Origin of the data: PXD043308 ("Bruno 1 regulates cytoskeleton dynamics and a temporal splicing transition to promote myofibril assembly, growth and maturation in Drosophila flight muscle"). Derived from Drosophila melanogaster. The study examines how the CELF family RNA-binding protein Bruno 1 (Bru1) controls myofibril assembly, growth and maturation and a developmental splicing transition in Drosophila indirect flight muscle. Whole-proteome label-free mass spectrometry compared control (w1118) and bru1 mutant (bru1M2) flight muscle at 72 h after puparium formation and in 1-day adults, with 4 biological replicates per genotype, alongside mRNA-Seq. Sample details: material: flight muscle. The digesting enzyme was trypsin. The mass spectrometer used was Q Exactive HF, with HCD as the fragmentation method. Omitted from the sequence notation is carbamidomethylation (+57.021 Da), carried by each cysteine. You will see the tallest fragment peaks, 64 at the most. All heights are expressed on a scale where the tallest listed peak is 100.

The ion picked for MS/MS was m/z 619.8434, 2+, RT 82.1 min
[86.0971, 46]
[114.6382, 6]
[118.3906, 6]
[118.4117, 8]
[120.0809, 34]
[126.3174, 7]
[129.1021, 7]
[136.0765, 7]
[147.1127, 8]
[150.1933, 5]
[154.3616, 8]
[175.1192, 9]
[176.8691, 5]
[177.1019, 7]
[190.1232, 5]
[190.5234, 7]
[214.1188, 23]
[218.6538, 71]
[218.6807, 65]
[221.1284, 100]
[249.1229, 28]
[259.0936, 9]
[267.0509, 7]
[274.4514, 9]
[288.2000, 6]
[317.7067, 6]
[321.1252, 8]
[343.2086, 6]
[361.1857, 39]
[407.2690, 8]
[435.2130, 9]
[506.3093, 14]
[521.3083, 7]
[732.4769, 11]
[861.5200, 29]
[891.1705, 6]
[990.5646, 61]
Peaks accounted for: 175.1192 (y1), 506.3093 (y4), 732.4769 (y6), 861.5200 (y7), 990.5646 (y8), 249.1229 (b2), 221.1284 (a2), 259.0936 (int EE), 86.0971 (immonium L/I), 120.0809 (immonium F)
Ranking:
1) TFEEILALFR, probability 0.99
Matched intensity: 49%
Protein match: Glucose transporter type 1 (Glut1, Q8IRI6)
Protein positions: 462-471
Neutral mass: 1237.672 Da
Stretches of unproven order: T1-F2, A7-F9